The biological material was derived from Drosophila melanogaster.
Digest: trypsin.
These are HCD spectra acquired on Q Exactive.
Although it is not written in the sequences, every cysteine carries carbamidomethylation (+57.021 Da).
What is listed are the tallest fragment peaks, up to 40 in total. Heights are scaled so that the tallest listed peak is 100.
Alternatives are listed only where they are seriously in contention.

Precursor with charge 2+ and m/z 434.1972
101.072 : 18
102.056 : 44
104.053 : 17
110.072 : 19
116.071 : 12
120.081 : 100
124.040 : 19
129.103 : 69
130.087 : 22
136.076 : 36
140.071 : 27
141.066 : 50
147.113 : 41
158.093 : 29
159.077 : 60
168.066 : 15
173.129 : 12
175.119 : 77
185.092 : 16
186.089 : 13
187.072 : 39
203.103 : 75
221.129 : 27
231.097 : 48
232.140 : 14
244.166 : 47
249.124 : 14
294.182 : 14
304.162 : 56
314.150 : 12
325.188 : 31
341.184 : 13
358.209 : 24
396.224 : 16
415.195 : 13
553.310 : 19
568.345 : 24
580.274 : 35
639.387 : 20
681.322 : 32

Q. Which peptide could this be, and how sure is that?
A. GETFEER, probability 95%

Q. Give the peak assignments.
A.
- 175.119: y1
- 304.162: y2
- 580.274: y4
- 681.322: y5
- 187.072: b2
- 158.093: y1-NH3
- 415.195: y3-H2O
- 159.077: a2
- 102.056: imm(E)
- 120.081: imm(F)

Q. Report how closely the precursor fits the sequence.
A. The error is +3.3 ppm relative to the theoretical m/z of 434.1958.

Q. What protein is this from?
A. Stretchin-Mlck, isoform R (Strn-Mlck, A1ZA73), residues 305 to 311.